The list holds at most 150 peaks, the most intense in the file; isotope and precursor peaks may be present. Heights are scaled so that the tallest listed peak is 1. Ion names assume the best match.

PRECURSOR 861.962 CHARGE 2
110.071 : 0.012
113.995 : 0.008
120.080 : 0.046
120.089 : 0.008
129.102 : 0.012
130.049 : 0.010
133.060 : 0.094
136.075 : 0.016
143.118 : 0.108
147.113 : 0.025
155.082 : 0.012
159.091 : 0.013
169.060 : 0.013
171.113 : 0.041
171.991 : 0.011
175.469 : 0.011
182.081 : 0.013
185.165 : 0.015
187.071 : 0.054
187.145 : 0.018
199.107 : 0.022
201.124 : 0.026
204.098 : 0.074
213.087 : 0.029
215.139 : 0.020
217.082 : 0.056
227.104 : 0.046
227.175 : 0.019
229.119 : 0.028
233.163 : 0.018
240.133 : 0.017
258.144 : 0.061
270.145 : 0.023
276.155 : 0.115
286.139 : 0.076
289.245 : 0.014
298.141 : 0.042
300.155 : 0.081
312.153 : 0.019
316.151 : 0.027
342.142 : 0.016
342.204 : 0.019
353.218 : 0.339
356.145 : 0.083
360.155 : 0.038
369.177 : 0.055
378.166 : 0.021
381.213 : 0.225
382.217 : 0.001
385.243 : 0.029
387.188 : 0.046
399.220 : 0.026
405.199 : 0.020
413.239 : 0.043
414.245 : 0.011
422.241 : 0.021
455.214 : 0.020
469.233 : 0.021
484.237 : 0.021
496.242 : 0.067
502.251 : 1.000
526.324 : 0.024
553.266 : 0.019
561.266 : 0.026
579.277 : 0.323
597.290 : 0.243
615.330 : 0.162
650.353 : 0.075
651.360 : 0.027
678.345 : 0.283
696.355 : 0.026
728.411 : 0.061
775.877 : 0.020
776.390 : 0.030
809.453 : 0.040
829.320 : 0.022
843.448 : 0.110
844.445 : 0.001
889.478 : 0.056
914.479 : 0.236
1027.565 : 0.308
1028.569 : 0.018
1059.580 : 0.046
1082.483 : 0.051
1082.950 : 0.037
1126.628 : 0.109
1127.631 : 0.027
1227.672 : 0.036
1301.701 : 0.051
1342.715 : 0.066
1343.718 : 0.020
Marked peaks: 129.10 y1-H2O, 143.12 internal GI-CO, 147.11 y1, 171.11 internal GI, 187.07 internal AD, 199.11 internal PE-CO, 201.12 internal TV, 217.08 internal DT, 227.10 internal PE, 227.18 internal IL, 229.12 internal ID, 240.13 a3, 258.14 y2-H2O, 276.16 y2, 286.14 internal GID, 298.14 internal DTV-H2O, 300.16 internal IAD, 316.15 internal DTV, 342.20 internal DIL, 353.22 a4, 356.15 internal PEE, 381.21 b4, 382.22 b4 isotope, 385.24 internal TVIA, 387.19 y3-H2O, 399.22 internal VIAD, 405.20 y3, 413.24 internal IADI, 414.25 internal IADI isotope, 484.24 y4-H2O, 496.24 b5, 502.25 y4, 579.28 b6-H2O, 597.29 b6, 615.33 y5, 678.35 b7-H2O, 696.36 b7, 728.41 y6, 809.45 b8, 843.45 y7, 844.45 y7 isotope, 914.48 y8, 1027.57 y9, 1028.57 y9 isotope, 1126.63 y10, 1127.63 y10 isotope, 1227.67 y11, 1301.70 b13-NH3, 1342.72 y12, 1343.72 y12 isotope
Putative peptide: [Gln->pyro-Glu]-QVGIDTVIADILPEEK
Estimated probability: 99%
PTMs: cyclisation to pyroglutamate on the N-terminus | Formula: C77H127N17O27 | Backbone bonds with an ion: 12 of 15 | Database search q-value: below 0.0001 | From protein: Copper-exporting P-type ATPase (copA, Q99R80) | Position in protein: 656-671 | Organism: Staphylococcus aureus | Neutral mass: 1721.909 Da | Order not shown by the fragments: Q1-I4

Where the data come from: Sample from Staphylococcus aureus. The protease used was trypsin. Measurements were performed with Orbitrap Fusion Lumos as the instrument.